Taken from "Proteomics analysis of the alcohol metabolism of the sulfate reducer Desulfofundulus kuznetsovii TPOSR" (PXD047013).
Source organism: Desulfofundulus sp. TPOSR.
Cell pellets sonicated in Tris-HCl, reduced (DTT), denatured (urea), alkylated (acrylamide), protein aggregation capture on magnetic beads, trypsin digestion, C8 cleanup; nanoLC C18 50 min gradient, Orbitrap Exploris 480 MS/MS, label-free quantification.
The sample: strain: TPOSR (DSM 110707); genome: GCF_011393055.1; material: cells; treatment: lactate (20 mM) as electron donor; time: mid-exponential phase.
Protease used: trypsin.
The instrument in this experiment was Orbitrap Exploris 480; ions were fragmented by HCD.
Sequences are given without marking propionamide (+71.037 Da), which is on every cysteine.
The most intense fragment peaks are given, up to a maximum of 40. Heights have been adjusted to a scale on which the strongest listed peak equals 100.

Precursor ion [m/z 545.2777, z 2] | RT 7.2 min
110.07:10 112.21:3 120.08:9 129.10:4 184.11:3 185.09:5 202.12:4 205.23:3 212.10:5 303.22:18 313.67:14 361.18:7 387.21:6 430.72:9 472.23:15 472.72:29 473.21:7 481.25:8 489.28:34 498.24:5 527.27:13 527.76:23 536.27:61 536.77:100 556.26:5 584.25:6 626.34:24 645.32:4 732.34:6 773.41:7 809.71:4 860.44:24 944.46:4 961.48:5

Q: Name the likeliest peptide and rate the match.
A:
1. QTSFHGERK (99%)

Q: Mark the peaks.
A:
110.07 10 Imm-H
112.21 3 none
120.08 9 Imm-F
129.10 4 y1-H2O
184.11 3 none
185.09 5 none
202.12 4 a2
205.23 3 none
212.10 5 b2-H2O
303.22 18 y2
313.67 14 y5 2+
361.18 7 none
387.21 6 y6 2+
430.72 9 y7 2+
472.23 15 b8 2+
472.72 29 none
473.21 7 int TSFH
481.25 8 y8 2+
489.28 34 y4
498.24 5 none
527.27 13 none
527.76 23 none
536.27 61 prec-H2O 2+
536.77 100 prec-NH3 2+
556.26 5 none
584.25 6 b5-NH3
626.34 24 y5
645.32 4 none
732.34 6 none
773.41 7 y6
809.71 4 none
860.44 24 y7
944.46 4 y8-NH3
961.48 5 y8